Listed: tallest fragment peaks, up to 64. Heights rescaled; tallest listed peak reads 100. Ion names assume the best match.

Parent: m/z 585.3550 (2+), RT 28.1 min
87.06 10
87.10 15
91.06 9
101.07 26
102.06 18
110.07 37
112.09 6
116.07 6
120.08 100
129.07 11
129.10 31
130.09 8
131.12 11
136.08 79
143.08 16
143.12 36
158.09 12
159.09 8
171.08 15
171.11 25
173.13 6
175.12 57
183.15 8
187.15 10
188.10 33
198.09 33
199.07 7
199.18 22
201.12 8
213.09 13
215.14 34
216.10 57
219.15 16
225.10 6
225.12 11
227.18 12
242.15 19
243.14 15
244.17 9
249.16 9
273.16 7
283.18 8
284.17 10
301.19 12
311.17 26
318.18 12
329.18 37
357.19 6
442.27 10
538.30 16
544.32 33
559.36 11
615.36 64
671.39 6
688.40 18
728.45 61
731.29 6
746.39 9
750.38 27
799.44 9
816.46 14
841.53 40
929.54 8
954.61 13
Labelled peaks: 175.12 [y1 +R], 544.32 [y5], 615.36 [y6 +A], 728.45 [y7 +I], 841.53 [y8 +L], 954.61 [y9 +L], 216.10 [b2 +NT], 329.18 [b3 +L], 442.27 [b4 +L], 158.09 [y1-NH3], 357.19 [y3-NH3], 198.09 [b2-H2O], 199.07 [b2-NH3], 311.17 [b3-H2O], 87.06 [a1], 188.10 [a2], 301.19 [a3], 242.15 [int. IAG], 101.07 [imm. Q], 112.09 [imm. R-NH3]
Candidate: NTLLIAGLQAR (confidence 99%)
Modified residues: none | Chemical formula: C51H92N16O15 | Theoretical neutral mass: 1168.6928 Da | Precursor mass error: +2.3 ppm | Intensity explained: 42% | Protein match: Dolichyl-diphosphooligosaccharide--protein glycosyltransferase 48 kDa subunit (DDOST, P39656) | Protein positions: 240-250 | Organism: Homo sapiens | Precursor neutral mass: 1168.695 Da

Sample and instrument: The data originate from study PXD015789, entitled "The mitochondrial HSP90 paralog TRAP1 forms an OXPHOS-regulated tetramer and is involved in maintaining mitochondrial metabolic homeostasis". The sample under study is from Homo sapiens. Recorded for this sample: strain: HEK293T; material: mitochondrial lysate pull-down; treatment: bait: TRAP1 wild type. Proteolytic enzyme: trypsin. Acquisition: HCD on Q Exactive.